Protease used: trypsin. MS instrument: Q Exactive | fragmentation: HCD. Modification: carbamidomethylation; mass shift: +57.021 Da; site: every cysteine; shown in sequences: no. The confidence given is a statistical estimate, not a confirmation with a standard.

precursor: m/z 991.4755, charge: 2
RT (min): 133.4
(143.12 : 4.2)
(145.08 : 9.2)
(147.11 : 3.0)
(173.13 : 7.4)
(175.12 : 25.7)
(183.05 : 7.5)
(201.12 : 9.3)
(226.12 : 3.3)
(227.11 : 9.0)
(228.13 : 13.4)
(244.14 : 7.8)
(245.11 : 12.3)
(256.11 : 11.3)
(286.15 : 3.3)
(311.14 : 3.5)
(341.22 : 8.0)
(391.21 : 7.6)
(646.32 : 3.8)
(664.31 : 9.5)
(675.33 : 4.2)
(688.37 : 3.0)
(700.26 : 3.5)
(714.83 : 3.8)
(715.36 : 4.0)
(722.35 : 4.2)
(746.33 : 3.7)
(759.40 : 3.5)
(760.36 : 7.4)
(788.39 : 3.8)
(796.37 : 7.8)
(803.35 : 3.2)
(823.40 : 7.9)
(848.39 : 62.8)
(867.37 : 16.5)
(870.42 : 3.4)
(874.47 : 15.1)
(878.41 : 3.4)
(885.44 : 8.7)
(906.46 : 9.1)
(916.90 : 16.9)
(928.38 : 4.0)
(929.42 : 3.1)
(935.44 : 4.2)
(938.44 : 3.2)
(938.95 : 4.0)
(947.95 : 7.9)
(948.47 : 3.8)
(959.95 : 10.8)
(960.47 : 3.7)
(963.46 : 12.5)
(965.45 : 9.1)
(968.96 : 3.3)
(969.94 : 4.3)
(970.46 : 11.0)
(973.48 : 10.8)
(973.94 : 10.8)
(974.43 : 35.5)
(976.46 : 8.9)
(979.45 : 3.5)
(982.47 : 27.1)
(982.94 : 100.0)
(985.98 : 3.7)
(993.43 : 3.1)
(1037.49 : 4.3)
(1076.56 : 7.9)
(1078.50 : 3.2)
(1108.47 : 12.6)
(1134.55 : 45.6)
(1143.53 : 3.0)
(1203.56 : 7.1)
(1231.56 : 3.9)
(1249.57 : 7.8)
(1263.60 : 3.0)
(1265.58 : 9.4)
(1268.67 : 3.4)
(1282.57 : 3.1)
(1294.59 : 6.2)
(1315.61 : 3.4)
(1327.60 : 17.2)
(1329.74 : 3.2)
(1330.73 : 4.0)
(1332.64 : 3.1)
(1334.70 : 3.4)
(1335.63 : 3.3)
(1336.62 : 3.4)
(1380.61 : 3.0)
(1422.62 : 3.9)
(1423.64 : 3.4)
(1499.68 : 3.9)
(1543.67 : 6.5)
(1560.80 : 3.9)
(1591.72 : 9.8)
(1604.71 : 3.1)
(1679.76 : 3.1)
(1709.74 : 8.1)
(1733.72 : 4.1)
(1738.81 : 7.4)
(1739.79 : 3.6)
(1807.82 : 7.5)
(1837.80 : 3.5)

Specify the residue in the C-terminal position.
R, arginine.

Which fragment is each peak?
173.13 [internal SI-CO], 175.12 [y1], 201.12 [internal SI], 227.11 [b2-NH3], 228.13 [internal VQ], 244.14 [b2], 286.15 [y2-NH3], 391.21 [b3], 646.32 [b6], 688.37 [y6], 715.36 [b7-H2O], 796.37 [y15 2+], 848.39 [b8], 874.47 [y8], 938.95 [y17-H2O 2+], 947.95 [y17 2+], 982.47 [precursor-H2O 2+], 982.94 [precursor-NH3 2+], 1108.47 [b10], 1134.55 [y10], 1231.56 [y11-H2O], 1249.57 [y11], 1294.59 [b12], 1336.62 [y12], 1422.62 [b13], 1591.72 [y15], 1679.76 [b16], 1738.81 [y16], 1807.82 [b17]

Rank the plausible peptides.
SRFPSASDMESVQGSIQR (confidence 99%)

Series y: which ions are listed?
y1, y6, y8, y10, y11, y12, y15, y16 and y17.

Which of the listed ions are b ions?
b2, b3, b6, b8, b10, b12, b13, b16 and b17.